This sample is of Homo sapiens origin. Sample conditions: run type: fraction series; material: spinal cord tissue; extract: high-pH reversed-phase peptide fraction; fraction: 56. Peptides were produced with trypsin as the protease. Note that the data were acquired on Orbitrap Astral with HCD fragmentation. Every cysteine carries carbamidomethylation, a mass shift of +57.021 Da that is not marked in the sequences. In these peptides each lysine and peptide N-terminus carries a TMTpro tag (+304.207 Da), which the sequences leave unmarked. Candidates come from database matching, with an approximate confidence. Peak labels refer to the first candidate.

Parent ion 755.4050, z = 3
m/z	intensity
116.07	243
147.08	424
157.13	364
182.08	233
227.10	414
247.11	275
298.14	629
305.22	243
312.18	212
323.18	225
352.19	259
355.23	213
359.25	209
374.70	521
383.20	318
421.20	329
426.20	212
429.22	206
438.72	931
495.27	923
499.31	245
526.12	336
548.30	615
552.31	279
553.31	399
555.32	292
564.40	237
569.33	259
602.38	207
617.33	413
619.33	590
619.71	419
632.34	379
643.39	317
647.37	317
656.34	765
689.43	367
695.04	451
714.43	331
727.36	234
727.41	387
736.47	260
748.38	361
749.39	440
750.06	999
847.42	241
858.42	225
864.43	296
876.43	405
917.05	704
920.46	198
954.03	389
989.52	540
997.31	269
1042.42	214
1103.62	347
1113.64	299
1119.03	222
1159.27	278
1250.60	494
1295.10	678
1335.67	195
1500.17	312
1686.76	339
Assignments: 182.08 y1 +Y | 548.30 b2 +EN | 619.33 b3 +A | 748.38 b4 +E | 876.43 b5 +Q | 989.52 b6 +L | 858.42 b5-H2O
Likeliest peptide: ENAEQLLIALEPEAASVY (highly likely)
Modifications: only the fixed ones
Molecular formula: C95[13C]7H163N21[15N]2O34
Theoretical neutral mass: 2263.1908 Da
Error: +1.0 ppm
Intensity explained: 12%
Cleavages seen: 6 of 17
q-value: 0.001
Species: Homo sapiens
Measured neutral mass: 2263.193 Da
Termini: one end was not made by the enzyme